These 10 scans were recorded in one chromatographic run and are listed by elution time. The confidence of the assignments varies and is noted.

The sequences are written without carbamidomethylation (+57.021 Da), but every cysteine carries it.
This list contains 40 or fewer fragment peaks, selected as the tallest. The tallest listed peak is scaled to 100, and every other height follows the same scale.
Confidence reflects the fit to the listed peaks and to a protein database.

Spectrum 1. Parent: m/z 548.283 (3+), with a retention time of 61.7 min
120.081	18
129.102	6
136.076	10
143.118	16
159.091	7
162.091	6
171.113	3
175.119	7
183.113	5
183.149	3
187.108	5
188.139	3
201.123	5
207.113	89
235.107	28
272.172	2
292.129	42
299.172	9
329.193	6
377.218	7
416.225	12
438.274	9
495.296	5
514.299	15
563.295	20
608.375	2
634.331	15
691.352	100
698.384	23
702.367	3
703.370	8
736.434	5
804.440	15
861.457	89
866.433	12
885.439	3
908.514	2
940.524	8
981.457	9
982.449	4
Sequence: LWTFSFGLGAFSGPR
Confidence: near certain, 99%
Bond coverage: 9 of 14
Peak identities:
691.352 → y7
207.113 → internal FS-CO
861.457 → y9
292.129 → internal SFG
235.107 → internal FS
563.295 → y5
120.081 → immonium F
143.118 → internal GL-CO
634.331 → y6
804.440 → y8
416.225 → y4
299.172 → internal GLGA
159.091 → immonium W
175.119 → y1
329.193 → y3
171.113 → internal GL
272.172 → y2

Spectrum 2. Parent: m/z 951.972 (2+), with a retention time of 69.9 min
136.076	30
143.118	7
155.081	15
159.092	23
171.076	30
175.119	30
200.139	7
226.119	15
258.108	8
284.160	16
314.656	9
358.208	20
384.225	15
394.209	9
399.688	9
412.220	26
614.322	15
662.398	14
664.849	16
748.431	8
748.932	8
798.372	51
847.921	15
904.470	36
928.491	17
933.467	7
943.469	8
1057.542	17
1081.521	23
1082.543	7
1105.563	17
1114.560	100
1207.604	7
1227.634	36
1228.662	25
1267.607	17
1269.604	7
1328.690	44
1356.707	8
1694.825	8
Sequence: VDSSWTIGEEHFQLVR
Confidence: very likely, 90%
Bond coverage: 7 of 15
Peak identities:
1114.560 → y9
1328.690 → y11
1227.634 → y10
175.119 → y1
159.092 → immonium W
928.491 → y7
1057.542 → y8
664.849 → y11++
614.322 → y10++
662.398 → y5
943.469 → p-NH3++

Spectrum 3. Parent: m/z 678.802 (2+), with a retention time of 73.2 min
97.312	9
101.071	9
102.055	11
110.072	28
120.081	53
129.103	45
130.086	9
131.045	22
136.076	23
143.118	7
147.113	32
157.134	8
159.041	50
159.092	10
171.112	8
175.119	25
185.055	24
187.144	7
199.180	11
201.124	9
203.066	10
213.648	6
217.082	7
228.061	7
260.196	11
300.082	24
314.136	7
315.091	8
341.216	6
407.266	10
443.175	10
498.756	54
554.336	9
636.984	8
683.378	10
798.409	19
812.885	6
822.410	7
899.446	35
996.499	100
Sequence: (+43.01)-N(+0.98)SDPTDEFFLK
Confidence: near certain, 99%
Bond coverage: 9 of 10
Peak identities:
996.499 → y8
498.756 → y8++
120.081 → immonium F
159.041 → b1
129.103 → y1-H2O
899.446 → y7
147.113 → y1
185.055 → internal SD-H2O
131.045 → a1
798.409 → y6
260.196 → y2
102.055 → immonium E
407.266 → y3
443.175 → internal PTDE
683.378 → y5
203.066 → internal SD
130.086 → y1-NH3
554.336 → y4
217.082 → internal TD
228.061 → b2-H2O
314.136 → internal DPT

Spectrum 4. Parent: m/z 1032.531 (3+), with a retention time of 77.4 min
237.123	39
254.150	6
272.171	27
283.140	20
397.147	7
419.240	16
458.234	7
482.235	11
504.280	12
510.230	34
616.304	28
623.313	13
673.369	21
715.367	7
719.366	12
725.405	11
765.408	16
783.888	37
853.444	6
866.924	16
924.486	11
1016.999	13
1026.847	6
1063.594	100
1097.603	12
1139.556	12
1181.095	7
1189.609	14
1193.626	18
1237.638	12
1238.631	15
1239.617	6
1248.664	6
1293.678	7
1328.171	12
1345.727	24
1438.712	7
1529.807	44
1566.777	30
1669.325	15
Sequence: (-17.03)-QGNNIILEHHVAQEPSPGQPSTFIVPFR
Confidence: very likely, 90%
Bond coverage: 11 of 27
Peak identities:
1063.594 → y9
1529.807 → y14
783.888 → b14++
510.230 → b5
1566.777 → b14
1345.727 → y12
673.369 → y12++
283.140 → internal PGQ
765.408 → y14++
419.240 → y3
866.924 → b16-H2O++
1238.631 → b11
623.313 → b6
1016.999 → b19++
1139.556 → b10
719.366 → b13++
482.235 → a5
397.147 → b4
1293.678 → y23++
1248.664 → y11
1026.847 → p-NH3+++

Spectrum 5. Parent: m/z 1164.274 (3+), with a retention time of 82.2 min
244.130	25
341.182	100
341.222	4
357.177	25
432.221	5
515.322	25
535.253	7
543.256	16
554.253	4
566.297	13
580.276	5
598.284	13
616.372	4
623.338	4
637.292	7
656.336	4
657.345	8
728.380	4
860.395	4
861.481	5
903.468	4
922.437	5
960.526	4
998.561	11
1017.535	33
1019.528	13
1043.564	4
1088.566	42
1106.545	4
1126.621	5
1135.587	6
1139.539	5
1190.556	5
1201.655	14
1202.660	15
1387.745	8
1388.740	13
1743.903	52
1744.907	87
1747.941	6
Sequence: (+42.01)-DERIDSLSSFKEAVKNLEWIAGGTWTPSALK
Confidence: very likely, 85%
Next best: other (long shot, 15%)
Bond coverage: 8 of 30
Peak identities:
1744.907 → y16 isotope
1743.903 → y16
1088.566 → y11
1017.535 → y10
357.177 → internal NLE
515.322 → y5
543.256 → internal NLEW
1202.660 → y12 isotope
1201.655 → y12
1387.745 → y13
616.372 → y6
960.526 → y9

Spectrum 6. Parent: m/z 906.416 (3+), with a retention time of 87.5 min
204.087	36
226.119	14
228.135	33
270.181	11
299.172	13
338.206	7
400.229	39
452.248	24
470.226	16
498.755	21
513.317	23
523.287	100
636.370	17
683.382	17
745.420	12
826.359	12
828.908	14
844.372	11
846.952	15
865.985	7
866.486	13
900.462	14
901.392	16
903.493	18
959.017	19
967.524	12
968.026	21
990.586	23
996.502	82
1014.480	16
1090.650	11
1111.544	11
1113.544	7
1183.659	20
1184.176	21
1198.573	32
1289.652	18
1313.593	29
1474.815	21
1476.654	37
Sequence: EDGDSIQVGLVQYN(+0.98)SDPTDEFFLK
Confidence: very likely, 90%
Bond coverage: 10 of 23
Peak identities:
996.502 → y8
1476.654 → y12
1198.573 → y10
1313.593 → y11
498.755 → y8++
683.382 → y5
901.392 → b9
1014.480 → b10
826.359 → b8-H2O
1111.544 → y9
844.372 → b8
270.181 → internal VGL
1113.544 → b11

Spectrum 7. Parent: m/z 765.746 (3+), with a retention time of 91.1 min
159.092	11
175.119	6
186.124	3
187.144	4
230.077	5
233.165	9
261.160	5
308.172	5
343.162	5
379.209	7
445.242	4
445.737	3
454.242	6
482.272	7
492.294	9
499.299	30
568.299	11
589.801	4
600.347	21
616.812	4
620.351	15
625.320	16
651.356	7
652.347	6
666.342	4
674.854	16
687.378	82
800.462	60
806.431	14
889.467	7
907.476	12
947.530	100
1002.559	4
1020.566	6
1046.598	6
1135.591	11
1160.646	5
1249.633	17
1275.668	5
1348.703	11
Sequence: IGHALQWTLDNVFLSTPNLR
Confidence: near certain, 99%
Bond coverage: 15 of 19
Peak identities:
947.530 → y8
687.378 → y6
800.462 → y7
499.299 → y4
600.347 → y5
1249.633 → b11
625.320 → b11++
674.854 → b12++
620.351 → b6
806.431 → b7
907.476 → b8
1348.703 → b12
159.092 → immonium W
568.299 → b10++
1135.591 → b10
492.294 → b5
233.165 → internal FL-CO
379.209 → b4
889.467 → b8-H2O
482.272 → y4-NH3
1046.598 → y9
454.242 → b8++
1020.566 → b9
175.119 → y1
230.077 → internal DN
308.172 → b3
1275.668 → y11
343.162 → internal LDN
261.160 → internal FL
1160.646 → y10
616.812 → b11-NH3++
1002.559 → b9-H2O
445.242 → b8-H2O++
666.342 → b12-NH3++

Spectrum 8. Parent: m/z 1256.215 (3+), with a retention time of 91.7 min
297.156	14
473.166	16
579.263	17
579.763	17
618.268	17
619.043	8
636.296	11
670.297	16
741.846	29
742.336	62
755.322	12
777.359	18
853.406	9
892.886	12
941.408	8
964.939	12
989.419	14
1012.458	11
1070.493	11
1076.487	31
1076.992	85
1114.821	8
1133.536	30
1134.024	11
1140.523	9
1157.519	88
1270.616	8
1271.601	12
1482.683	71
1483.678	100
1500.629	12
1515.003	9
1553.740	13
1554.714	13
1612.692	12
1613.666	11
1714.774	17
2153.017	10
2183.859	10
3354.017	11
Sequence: DQDAGACEVNPLACLPQ(+0.98)AAACAPDLPAFSHGGFSHN
Confidence: likely, 70%
Next best: DQDAGACEVN(+0.98)PLACLPQAAACAPDLPAFSHGGFSHN (long shot, 10%); DQ(+0.98)DAGACEVNPLACLPQAAACAPDLPAFSHGGFSHN (long shot, 5%); other (long shot, 15%)
Peak identities, taking the likeliest candidate:
1483.678 → y14 isotope
1157.519 → y11
1076.992 → y21++
1482.683 → y14
1133.536 → y22++
741.846 → y14++
777.359 → y15++
579.763 → y11++ isotope
618.268 → y6
579.263 → y11++
989.419 → y9
1553.740 → y15
892.886 → y17++
755.322 → y7
1270.616 → y12

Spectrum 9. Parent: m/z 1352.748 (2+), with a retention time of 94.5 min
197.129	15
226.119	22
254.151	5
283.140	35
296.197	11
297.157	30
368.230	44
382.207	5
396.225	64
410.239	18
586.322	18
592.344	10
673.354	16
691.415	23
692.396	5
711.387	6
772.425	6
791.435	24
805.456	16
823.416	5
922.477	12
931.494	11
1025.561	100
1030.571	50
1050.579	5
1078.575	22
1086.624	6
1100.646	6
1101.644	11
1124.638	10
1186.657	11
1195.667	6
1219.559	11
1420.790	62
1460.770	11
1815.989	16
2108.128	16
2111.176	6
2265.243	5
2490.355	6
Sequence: (+42.01)-GVPGAGIPVVPGAGIPGAAVPGVVSPEAAAK
Confidence: very likely, 90%
Bond coverage: 9 of 30
Peak identities:
1025.561 → y11
396.225 → internal PGAGI
1420.790 → y16
283.140 → internal PGAG
297.157 → internal PGAA
226.119 → internal PGA
586.322 → y6
673.354 → y7
1815.989 → y21
296.197 → internal PVV
1124.638 → y12
772.425 → y8
1195.667 → y13
2111.176 → y24
254.151 → internal VPG

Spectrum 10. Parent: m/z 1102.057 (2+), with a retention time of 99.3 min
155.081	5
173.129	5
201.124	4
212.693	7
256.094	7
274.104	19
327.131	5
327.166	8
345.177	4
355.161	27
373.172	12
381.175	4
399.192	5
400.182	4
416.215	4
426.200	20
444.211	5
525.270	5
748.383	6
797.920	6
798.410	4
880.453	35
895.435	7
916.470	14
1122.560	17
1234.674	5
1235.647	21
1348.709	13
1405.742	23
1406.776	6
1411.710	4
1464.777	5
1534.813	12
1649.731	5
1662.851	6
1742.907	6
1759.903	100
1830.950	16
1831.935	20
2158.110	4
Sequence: GDTVAPGAEGLLNLRPDDFVF
Confidence: near certain, 99%
Bond coverage: 11 of 20
Peak identities:
1759.903 → y16
880.453 → y16++
355.161 → b4-H2O
1405.742 → y12
1235.647 → y10
426.200 → b5-H2O
274.104 → b3
1122.560 → y9
1830.950 → y17
1348.709 → y11
1534.813 → y13
373.172 → b4
895.435 → y7
256.094 → b3-H2O
1662.851 → y15
1742.907 → y16-NH3
173.129 → internal TV-CO
525.270 → internal PGAEGL
155.081 → internal PG
444.211 → b5
1464.777 → b15
201.124 → internal TV
416.215 → a5
345.177 → a4

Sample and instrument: The biological source of the sample is Homo sapiens. Sample details: material: lung tissue; clinical group: adjacent non-malignant lung tissue; method: nanoLC-MS/MS, Q Exactive Plus, data-dependent, label-free. How were the ions fragmented? By HCD.